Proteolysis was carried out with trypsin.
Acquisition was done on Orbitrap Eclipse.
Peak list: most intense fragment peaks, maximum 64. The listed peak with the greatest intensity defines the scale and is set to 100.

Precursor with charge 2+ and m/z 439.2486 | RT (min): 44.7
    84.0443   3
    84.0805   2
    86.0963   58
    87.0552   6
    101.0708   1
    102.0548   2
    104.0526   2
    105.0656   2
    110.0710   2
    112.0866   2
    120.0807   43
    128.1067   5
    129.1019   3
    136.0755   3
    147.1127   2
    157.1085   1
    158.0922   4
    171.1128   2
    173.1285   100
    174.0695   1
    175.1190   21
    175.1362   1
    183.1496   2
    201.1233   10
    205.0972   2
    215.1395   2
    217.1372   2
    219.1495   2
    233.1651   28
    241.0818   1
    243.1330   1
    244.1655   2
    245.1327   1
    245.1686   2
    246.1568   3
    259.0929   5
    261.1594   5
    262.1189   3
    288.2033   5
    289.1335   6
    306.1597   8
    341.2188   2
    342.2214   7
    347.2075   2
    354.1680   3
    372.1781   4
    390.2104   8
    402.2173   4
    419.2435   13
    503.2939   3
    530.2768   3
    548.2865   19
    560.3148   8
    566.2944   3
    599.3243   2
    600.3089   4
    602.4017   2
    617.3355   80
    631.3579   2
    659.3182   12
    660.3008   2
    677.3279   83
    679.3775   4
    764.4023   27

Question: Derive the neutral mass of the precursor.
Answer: By the relation M = (m/z − 1.00728) × 2, M is 876.483 Da.

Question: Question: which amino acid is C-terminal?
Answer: The residue is arginine (R).

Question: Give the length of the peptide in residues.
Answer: 9 residues in total.

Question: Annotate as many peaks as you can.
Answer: 617.3355 = y7, 86.0963 = imm. L/I, 120.0807 = imm. F, 233.1651 = a2, 764.4023 = y8, 175.1190 = y1, 390.2104 = y4, 560.3148 = y6, 261.1594 = b2, 158.0922 = y1-17, 600.3089 = y7-17, 262.1189 = int FGG, 503.2939 = y5, 246.1568 = y2, 112.0866 = imm. R-17, 171.1128 = int GL, 205.0972 = int FG, 599.3243 = y7-18, 157.1085 = y1-18

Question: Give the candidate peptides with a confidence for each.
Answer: LFGGLGSAR, probability 99%

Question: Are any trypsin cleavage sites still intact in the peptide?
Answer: Zero missed sites.

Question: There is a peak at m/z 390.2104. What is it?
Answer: Peak at m/z 390.2104, assigned y4: the last 4 residues (GSAR), charge 1+.

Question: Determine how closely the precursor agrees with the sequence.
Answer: From the calculated m/z, 439.2482, an error of +1.0 ppm follows.